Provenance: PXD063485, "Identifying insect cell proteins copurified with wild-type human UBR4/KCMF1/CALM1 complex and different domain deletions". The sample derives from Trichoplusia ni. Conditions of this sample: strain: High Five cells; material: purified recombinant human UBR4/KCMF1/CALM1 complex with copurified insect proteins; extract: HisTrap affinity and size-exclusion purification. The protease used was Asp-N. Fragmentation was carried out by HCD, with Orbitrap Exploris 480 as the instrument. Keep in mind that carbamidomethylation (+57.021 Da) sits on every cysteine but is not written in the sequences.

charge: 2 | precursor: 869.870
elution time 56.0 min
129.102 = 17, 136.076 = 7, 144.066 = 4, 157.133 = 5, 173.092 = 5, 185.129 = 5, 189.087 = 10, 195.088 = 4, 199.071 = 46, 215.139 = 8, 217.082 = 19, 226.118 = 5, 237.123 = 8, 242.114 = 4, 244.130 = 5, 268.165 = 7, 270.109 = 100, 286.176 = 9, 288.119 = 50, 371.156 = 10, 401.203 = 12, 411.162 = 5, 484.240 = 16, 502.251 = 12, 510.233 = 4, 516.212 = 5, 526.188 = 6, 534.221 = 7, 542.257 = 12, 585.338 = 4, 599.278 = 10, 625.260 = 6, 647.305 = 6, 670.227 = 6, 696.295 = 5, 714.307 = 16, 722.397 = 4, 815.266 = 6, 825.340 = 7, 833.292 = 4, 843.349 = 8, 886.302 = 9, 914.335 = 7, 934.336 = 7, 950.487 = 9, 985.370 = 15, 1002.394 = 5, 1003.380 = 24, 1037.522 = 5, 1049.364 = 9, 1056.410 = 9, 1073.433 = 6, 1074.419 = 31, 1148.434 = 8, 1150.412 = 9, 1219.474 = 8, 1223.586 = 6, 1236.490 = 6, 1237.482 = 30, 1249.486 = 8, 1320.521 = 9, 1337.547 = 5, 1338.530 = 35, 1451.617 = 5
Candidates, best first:
1) DTALTYACEN[Deamidated]GHTDVA | 0.90
Modifications: deamidation on N10; Matched intensity: 73%; Bonds covered: 11 of 15; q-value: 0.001; Order not shown by the fragments: D1-T2, H12-V15
Annotated peaks: 542.26 y5+ | 599.28 y6+ +G | 714.31 y7+ +N[Deamidated] | 843.35 y8+ +E | 1003.38 y9+ +C | 1074.42 y10+ +A | 1237.48 y11+ +Y | 1338.53 y12+ +T | 1451.62 y13+ +L | 217.08 b2+ +DT | 288.12 b3+ +A | 401.20 b4+ +L | 502.25 b5+ +T | 825.34 b15++ | 696.30 y7-H2O+ | 985.37 y9-H2O+ | 1056.41 y10-H2O+ | 1219.47 y11-H2O+ | 1320.52 y12-H2O+ | 199.07 b2-H2O+ | 270.11 b3-H2O+ | 484.24 b5-H2O+ | 647.31 b6-H2O+ | 189.09 a2+ | 157.13 int. AL-CO | 173.09 int. TA | 185.13 int. AL | 195.09 int. GH | 215.14 int. LT | 268.17 int. TAL-H2O | 286.18 int. TAL | 411.16 int. N[Deamidated]GHT | 136.08 imm Y